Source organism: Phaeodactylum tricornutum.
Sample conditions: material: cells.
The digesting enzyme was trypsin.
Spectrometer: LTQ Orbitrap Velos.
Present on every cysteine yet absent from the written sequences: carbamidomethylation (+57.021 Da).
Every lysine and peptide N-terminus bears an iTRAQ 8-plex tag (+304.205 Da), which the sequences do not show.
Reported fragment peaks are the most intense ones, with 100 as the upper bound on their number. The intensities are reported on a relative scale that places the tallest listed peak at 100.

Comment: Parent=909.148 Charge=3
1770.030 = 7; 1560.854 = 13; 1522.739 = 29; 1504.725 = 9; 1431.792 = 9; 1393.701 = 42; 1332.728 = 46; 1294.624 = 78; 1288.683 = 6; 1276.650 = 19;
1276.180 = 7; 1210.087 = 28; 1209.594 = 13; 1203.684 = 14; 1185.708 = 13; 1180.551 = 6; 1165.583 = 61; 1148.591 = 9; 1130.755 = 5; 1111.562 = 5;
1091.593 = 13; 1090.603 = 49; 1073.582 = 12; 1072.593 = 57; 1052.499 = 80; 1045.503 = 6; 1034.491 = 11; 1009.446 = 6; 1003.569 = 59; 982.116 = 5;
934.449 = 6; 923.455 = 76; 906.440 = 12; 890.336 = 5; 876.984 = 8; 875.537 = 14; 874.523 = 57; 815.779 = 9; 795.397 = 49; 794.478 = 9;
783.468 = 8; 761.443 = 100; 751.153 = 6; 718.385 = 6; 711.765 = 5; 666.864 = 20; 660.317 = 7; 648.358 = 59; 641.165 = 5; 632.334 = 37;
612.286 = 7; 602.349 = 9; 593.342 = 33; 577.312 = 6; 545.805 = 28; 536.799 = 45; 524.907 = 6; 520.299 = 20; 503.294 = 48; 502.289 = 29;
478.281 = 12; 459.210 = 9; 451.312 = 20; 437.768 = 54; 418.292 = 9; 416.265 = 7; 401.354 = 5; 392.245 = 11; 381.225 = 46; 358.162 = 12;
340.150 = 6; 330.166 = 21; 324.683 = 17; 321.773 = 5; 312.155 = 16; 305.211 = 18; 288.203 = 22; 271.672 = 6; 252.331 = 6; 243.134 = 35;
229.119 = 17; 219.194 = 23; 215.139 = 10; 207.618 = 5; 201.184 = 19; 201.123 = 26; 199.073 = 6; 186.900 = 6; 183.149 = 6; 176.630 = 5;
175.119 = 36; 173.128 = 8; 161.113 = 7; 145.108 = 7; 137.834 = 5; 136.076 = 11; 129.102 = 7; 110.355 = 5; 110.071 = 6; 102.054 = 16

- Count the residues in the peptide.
  21 residues.

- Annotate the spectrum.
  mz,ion
102.054,E immonium
136.076,Y immonium
173.128,int(SL-CO)
175.119,y1
201.123,int(SL)
215.139,int(LE-CO)
229.119,int(EV)
243.134,int(LE)
288.203,y2
305.211,intact tag
312.155,int(LES-H2O)
330.166,int(LES)
340.150,int(EVE-H2O)
358.162,int(EVE)
392.245,b1
416.265,y3
459.210,int(ESLE)
502.289,b3-H2O
503.294,y4
520.299,b3
632.334,y5
648.358,b4
761.443,b5
795.397,y6
874.523,b6
906.440,y7-NH3
923.455,y7
1003.569,b7
1034.491,y8-H2O
1052.499,y8
1072.593,b8-H2O
1073.582,b8-NH3
1090.603,b8
1165.583,y9
1203.684,b9
1294.624,y10
1332.728,b10
1393.701,y11
1431.792,b11
1504.725,y12-H2O
1522.739,y12
1560.854,b12

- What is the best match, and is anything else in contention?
  SGAQLLESLEVELEQYESQLR (firm, 99%)

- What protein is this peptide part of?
  V-type proton ATPase subunit a (PTTT1_LOCUS40206, A0A8J9T2T1), residues 66 to 86.

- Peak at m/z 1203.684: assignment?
  The signal at m/z 1203.684 is annotated b9: the first 9 residues (SGAQLLESL), charge 1+.

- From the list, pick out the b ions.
  b1, b3, b4, b5, b6, b7, b8, b9, b10, b11 and b12.

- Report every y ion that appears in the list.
  y1, y2, y3, y4, y5, y6, y7, y8, y9, y10, y11 and y12.